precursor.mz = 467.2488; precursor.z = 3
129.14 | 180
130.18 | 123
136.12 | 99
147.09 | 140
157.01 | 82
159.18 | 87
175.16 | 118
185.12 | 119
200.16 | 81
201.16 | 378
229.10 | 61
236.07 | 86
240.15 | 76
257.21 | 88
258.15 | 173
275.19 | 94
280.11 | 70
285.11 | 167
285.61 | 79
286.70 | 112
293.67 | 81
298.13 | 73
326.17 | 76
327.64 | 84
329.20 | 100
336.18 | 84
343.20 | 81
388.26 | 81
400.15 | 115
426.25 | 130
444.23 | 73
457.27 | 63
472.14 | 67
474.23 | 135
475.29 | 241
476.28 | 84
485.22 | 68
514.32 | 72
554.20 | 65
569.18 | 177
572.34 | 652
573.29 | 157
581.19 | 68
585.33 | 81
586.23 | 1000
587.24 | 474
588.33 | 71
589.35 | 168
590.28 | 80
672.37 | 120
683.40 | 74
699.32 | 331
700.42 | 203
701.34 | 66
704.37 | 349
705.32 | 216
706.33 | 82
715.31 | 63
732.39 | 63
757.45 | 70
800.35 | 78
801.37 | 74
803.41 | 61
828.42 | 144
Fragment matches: 147.09 (y1+), 275.19 (y2+), 388.26 (y3+), 475.29 (y4+), 572.34 (y5+), 286.70 (y5++), 343.20 (b2+), 236.07 (b3++), 586.23 (b4+), 293.67 (b4++), 699.32 (b5+), 828.42 (b6+), 129.14 (y1-H2O+), 258.15 (y2-NH3+), 457.27 (y4-H2O+), 683.40 (y6-H2O+), 326.17 (b2-NH3+), 476.28 (y4+ M+1), 573.29 (y5+ M+1), 587.24 (b4+ M+1)
Candidate: WRQDLEPSLQK 0.99
PTMs: none | Chemical formula: C62H98N18O19 | Monoisotopic mass: 1398.7256 Da | Precursor error: -0.7 ppm | Species: Trichodesmium erythraeum | Order not fixed by the main ion series: W1-R2

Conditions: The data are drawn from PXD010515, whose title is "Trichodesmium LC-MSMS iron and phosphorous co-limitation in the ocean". Taxon: Trichodesmium erythraeum IMS101. Sample details: strain: IMS101. The proteins underwent trypsin digestion. The peptides were measured on Orbitrap Fusion. MS2 resolution: low (0.5 m/z tolerance).